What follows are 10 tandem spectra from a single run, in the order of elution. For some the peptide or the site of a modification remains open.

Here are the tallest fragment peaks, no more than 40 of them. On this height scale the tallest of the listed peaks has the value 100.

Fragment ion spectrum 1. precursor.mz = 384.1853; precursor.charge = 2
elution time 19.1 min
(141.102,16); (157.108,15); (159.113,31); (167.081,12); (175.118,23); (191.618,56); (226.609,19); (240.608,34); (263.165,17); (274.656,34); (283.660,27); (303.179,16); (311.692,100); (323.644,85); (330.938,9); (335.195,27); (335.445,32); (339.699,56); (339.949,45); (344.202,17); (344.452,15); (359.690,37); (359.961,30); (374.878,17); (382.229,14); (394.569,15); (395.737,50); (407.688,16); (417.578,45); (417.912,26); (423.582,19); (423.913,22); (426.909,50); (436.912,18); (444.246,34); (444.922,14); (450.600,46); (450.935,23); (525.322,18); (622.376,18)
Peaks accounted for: nothing assigned
Assignment: unassigned

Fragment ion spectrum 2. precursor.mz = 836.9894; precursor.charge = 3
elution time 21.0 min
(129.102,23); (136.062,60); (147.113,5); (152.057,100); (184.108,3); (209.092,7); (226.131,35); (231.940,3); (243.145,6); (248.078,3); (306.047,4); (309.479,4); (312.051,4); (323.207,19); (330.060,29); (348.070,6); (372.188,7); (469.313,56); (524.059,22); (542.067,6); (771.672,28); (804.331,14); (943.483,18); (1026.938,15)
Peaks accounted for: nothing assigned
Assignment: unidentified

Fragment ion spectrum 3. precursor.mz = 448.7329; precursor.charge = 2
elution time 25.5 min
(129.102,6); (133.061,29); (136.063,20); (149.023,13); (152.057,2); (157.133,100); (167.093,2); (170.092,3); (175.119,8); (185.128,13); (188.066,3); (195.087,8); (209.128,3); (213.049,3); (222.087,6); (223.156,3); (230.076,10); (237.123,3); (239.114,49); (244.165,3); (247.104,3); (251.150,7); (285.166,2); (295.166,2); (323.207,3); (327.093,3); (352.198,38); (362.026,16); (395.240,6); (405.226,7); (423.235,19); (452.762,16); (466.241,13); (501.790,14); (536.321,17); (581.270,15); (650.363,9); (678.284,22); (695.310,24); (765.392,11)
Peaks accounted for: nothing assigned
Assignment: none found

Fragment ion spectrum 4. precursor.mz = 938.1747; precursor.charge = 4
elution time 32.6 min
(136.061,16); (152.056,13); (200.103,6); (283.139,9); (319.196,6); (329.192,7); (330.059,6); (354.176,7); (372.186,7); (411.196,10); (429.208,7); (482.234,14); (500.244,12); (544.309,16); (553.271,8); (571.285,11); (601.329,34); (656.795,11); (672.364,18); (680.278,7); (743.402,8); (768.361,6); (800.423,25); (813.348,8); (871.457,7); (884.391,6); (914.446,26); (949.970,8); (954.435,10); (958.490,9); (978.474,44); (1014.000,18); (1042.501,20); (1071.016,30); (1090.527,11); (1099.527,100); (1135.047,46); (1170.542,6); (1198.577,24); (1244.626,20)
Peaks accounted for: nothing assigned
Assignment: unidentified

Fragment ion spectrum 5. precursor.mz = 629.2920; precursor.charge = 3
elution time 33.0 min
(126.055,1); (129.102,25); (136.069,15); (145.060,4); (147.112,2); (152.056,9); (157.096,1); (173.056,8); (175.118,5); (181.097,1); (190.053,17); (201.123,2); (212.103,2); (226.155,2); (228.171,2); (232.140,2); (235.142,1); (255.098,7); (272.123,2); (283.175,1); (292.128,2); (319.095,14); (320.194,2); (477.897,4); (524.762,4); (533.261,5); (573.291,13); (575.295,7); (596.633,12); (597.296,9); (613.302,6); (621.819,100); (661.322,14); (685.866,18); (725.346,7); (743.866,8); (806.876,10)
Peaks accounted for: nothing assigned
Assignment: unidentified

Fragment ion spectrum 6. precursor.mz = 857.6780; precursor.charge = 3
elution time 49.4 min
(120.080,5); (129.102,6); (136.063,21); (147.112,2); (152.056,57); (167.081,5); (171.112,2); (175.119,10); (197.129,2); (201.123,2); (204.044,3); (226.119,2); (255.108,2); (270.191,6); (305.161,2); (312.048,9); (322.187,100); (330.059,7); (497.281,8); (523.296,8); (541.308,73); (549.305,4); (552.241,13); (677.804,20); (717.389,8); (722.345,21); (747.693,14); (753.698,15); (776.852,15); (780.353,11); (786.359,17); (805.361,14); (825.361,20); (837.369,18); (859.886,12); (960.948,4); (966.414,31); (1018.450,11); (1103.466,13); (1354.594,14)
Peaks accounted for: nothing assigned
Assignment: no peptide assigned

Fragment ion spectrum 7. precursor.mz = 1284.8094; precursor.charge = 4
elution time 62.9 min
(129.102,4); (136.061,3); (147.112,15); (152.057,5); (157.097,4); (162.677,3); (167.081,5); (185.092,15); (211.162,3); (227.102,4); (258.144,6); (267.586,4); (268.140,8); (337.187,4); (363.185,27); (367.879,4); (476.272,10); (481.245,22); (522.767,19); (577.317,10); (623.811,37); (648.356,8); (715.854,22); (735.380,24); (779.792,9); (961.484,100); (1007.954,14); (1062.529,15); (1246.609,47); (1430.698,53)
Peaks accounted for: nothing assigned
Assignment: no confident match

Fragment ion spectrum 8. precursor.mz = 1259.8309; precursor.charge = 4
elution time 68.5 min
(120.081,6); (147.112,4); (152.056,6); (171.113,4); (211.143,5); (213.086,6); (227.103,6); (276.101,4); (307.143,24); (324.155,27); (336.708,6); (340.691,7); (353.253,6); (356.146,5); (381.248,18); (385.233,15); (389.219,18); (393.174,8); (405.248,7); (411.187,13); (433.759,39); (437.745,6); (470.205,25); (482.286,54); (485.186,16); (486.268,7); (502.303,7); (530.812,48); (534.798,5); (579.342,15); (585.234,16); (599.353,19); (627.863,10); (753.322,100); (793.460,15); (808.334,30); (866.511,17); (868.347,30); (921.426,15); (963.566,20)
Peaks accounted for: nothing assigned
Assignment: no peptide assigned

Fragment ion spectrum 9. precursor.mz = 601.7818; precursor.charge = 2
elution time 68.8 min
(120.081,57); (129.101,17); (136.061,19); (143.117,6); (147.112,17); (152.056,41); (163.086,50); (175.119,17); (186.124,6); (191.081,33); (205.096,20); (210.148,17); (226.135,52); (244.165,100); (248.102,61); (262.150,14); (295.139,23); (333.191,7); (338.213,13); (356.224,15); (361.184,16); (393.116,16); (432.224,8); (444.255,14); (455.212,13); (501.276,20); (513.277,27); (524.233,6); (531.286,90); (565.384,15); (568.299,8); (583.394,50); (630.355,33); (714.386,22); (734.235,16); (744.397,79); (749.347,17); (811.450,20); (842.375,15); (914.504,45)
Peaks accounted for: y5 = 531.286; y5-H2O = 513.277; y1 = 175.119; y3 = 361.184; b8 = 842.375; y4 = 432.224
Assignment: GQQPC(+57.02)TVAEGR (prob. 35%)

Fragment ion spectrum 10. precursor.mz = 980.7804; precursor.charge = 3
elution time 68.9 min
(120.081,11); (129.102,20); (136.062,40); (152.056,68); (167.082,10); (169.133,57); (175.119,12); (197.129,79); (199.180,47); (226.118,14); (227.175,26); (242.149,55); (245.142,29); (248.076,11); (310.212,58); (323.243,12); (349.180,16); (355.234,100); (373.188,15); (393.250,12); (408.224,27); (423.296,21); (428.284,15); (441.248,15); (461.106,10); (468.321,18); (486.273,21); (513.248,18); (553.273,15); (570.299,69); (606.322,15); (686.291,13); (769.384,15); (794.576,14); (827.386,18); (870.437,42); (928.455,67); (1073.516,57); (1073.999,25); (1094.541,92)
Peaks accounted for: nothing assigned
Assignment: unknown

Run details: Taxon: Homo sapiens. Conditions of this sample: material: cancer cell line. Proteins were subjected to digestion with trypsin. The data come from Q Exactive Plus.